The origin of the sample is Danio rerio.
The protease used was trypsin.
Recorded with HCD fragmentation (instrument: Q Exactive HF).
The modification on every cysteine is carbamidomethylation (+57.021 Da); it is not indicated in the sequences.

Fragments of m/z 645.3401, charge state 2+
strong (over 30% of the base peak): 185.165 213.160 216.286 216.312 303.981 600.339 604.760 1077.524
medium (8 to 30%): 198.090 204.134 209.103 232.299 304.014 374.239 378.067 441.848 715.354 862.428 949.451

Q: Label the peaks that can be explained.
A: 185.17 = a2, 204.13 = y2, 213.16 = b2, 374.24 = y4, 600.34 = y6, 715.35 = y7, 862.43 = y8, 1077.52 = y11

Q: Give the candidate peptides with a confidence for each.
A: {"VLGSAFDPELGGK": "almost certain, 99%"}

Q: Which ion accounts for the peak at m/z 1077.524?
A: Peak at m/z 1077.524, assigned y11: the last 11 residues (GSAFDPELGGK), charge 1+.

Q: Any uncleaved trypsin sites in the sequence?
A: No site was missed.

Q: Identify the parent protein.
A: Heat shock 70 kDa protein 4a (hspa4a, Q7ZU46), residues 222 to 234.

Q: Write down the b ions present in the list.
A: b2.